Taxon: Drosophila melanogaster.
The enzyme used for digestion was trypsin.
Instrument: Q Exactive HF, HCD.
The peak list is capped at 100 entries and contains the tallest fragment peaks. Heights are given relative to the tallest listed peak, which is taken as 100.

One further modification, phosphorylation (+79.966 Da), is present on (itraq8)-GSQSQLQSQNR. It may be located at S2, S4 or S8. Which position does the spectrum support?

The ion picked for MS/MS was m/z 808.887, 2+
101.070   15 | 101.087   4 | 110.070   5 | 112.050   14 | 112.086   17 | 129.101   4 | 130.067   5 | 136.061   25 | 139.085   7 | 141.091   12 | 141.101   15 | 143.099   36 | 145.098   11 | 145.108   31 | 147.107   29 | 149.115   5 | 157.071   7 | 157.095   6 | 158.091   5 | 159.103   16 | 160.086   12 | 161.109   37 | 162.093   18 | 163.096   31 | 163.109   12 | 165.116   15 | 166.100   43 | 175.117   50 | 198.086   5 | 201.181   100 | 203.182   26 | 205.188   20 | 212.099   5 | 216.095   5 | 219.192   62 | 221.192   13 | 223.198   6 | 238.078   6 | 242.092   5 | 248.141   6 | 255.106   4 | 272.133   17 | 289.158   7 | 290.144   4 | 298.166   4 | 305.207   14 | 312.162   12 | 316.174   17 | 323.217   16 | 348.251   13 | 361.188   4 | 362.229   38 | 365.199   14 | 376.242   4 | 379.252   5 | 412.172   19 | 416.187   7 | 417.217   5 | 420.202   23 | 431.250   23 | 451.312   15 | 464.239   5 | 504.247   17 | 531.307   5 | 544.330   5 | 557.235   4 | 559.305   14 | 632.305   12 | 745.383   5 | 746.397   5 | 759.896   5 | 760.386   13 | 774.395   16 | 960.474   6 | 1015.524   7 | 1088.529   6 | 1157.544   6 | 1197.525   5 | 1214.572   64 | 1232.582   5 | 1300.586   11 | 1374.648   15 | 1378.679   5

What is seen for y8 at 960.474 and y9 at 1088.529 fits S2 and does not fit S4. It is S2, and not S8, that fits y4 at 504.247, y5 at 632.305 and y9 at 1088.529. The modification is on S2: (itraq8)-GS(ph)QSQLQSQNR.

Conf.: near certain, 99%
Matched peaks: immonium Q (101.070), immonium R-NH3 (112.086), y1-NH3 (158.091), y1 (175.117), y2-NH3 (272.133), y2 (289.158), tag ion (305.207), b1 (362.229), y3 (417.217), b2-H3PO4 (431.250), y4 (504.247), b3-H3PO4 (559.305), y5 (632.305), y6 (745.383), precursor-H3PO4++ (759.896), b5-H3PO4 (774.395), y8 (960.474), b7-H3PO4 (1015.524), y9 (1088.529), y10-H3PO4 (1157.544)